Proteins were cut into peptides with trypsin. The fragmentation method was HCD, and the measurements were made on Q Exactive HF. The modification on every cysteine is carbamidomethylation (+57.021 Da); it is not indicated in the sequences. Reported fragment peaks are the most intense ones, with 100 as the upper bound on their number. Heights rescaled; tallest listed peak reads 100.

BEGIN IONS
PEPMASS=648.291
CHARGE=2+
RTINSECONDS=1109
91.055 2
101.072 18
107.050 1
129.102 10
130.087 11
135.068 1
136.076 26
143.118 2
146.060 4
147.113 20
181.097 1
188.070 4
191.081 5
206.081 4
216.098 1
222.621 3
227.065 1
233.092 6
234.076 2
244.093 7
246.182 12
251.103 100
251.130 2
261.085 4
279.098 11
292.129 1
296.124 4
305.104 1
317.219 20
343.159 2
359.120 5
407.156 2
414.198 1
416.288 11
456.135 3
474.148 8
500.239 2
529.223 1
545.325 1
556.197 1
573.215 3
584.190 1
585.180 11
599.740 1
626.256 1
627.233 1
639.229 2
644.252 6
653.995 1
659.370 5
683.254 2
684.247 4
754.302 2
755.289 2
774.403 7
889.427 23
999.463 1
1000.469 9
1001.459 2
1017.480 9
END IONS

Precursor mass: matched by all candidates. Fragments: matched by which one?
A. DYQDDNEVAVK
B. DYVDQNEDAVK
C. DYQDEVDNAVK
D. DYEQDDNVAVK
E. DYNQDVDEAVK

Candidate A, DYQDDNEVAVK.

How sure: 0.99
Marked peaks: 101.072 -> imm Q | 129.102 -> y1-H2O | 130.087 -> y1-NH3 | 136.076 -> imm Y | 147.113 -> y1 | 216.098 -> internal QD-CO | 244.093 -> internal QD | 246.182 -> y2 | 251.103 -> a2 | 261.085 -> b2-H2O | 279.098 -> b2 | 292.129 -> internal YQ | 317.219 -> y3 | 343.159 -> internal NEV | 359.120 -> internal QDD | 407.156 -> b3 | 414.198 -> internal NEVA | 416.288 -> y4 | 474.148 -> internal DDNE | 500.239 -> y9-H2O²⁺ | 545.325 -> y5 | 659.370 -> y6 | 774.403 -> y7 | 889.427 -> y8 | 1017.480 -> y9